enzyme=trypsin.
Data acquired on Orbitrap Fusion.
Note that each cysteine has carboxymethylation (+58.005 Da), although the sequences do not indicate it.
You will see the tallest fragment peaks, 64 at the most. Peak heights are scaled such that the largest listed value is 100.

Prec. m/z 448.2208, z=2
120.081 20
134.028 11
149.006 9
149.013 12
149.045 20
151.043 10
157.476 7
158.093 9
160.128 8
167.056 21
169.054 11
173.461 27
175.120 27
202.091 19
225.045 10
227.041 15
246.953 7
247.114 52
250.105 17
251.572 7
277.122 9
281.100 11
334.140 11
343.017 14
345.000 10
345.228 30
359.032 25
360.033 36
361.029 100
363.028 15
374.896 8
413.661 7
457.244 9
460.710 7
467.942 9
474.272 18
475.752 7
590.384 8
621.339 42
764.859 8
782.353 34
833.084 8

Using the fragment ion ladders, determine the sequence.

The precursor ion at m/z 448.2208 carries charge 2+, so its neutral mass is 894.427 Da.

y-ion ladder, read starting at the C-terminus, from H2O plus a proton (19.018):
y1 175.120: +156.102 = R
y3 345.228: +170.108 = a gap that may be A + V, or G + L/I (this step gives no order)
y4 474.272: +129.044 = E
y5 621.339: +147.067 = F
y6 782.353: +161.014 = C(+58.01)
From the last y ion to the whole peptide (MH+): 113.08 = L/I

Result: LCFE[gap 170.108]R, incomplete where a mass is shown. L stands for leucine or isoleucine, which have the same mass.

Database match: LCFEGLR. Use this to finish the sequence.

GL accounts for the 170.108 gap (calc. 170.106).
The peptide's calculated mass is 894.427 Da.

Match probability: 99%
Fragment matches: a2 (247.114); y5 (621.339); y6 (782.353); y3 (345.228); y1 (175.120); Imm-F (120.081); y4 (474.272); internal FEG (334.140); y1-NH3 (158.093); y4-NH3 (457.244)